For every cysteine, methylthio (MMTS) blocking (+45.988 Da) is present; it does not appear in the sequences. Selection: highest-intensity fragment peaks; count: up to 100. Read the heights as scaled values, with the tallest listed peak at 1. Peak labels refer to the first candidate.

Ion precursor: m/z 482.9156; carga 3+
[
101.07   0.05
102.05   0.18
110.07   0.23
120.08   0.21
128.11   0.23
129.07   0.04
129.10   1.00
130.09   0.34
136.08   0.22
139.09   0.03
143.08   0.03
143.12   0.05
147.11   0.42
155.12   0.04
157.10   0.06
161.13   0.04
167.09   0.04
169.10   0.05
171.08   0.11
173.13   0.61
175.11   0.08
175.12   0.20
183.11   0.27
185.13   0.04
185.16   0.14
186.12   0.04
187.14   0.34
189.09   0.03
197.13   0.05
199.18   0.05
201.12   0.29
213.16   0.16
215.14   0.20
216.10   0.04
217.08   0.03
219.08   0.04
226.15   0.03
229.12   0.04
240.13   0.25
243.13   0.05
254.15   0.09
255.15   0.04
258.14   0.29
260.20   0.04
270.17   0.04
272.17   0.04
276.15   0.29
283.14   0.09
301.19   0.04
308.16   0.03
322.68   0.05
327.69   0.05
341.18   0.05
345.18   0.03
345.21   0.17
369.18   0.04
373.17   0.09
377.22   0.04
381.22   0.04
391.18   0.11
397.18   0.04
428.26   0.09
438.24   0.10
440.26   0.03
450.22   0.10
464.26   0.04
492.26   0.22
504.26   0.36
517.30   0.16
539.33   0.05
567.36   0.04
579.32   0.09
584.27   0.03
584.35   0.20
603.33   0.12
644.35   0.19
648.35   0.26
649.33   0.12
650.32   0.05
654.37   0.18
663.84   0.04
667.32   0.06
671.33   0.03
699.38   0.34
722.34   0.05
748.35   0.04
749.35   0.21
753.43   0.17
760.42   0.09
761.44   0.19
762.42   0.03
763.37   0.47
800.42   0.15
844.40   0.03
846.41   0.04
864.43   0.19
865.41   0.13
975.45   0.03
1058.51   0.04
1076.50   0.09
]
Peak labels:
* 102.05 = imm(E)
* 129.10 = y1-H2O+
* 130.09 = y1-NH3+
* 147.11 = y1+
* 215.14 = a2+
* 243.13 = b2+
* 258.14 = y2-H2O+
* 276.15 = y2+
* 373.17 = y3-H2O+
* 391.18 = y3+
* 504.26 = y4+
* 603.33 = y5+
* 667.32 = y11++
* 844.40 = b7+
* 846.41 = y7+
* 975.45 = y8+
* 1058.51 = y9-H2O+
* 1076.50 = y9+
Candidate peptides:
#1 IEKTENEVLDEK 99%
PTMs: none; Chemical formula: C61H103N15O25; Error: +0.0 ppm; Share of listed intensity explained: 29%; Bonds covered: 10 of 11; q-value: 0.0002

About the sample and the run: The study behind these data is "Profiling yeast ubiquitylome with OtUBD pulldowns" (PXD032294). This sample is of Saccharomyces cerevisiae origin. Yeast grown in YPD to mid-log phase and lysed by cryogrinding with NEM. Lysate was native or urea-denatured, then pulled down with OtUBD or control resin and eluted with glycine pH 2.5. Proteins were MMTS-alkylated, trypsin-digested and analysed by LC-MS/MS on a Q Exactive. Conditions of this sample: material: whole cell lysate, affinity pulldown eluate; medium: YPD; time: mid-exponential phase. Proteins were proteolysed with trypsin. These spectra were measured on Q Exactive.